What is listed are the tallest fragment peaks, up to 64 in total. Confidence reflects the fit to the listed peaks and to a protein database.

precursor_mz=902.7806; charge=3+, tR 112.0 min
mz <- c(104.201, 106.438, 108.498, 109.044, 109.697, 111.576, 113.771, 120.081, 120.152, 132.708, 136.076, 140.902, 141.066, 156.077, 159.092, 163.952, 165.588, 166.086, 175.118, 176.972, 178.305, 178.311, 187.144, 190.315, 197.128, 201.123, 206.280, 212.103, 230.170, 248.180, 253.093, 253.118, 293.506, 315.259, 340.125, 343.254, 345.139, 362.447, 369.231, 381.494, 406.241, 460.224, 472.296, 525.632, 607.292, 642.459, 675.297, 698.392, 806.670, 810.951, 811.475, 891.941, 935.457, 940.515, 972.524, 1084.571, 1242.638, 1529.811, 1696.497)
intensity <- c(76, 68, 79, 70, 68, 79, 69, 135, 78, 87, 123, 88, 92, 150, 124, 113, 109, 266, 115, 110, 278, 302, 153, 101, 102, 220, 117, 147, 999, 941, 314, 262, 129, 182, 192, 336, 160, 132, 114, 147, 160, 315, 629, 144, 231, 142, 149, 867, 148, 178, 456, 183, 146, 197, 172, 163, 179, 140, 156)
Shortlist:
- [TMT6plex]-IEPELEGSSAVTSHDSSTNGLISF [90%]
PTMs: a TMT 6/10/11-plex tag on the N-terminus
Formula: C113[13C]4H185N28[15N]O44
Intensity explained: 40%
From protein: Glucose-6-phosphate isomerase (Gpi, P06745)
Neutral mass: 2705.320 Da
Peak annotations: Imm-F at 120.081; y(1) at 166.086; cleaved tag at 230.170; y(2) at 253.118; a(1) at 315.259; internal SHD at 340.125; b(1) at 343.254; b(2) at 472.296; b(4) at 698.392; b(5) at 811.475; b(6) at 940.515; b(8) at 1084.571; b(10) at 1242.638

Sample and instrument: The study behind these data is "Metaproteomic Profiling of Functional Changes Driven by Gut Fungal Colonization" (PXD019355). Sample source (organism): Mus musculus. Recorded for this sample: material: jejunal tissue. The digesting enzyme was trypsin. Peptides were fragmented with HCD and the spectra were recorded on Orbitrap Fusion Lumos.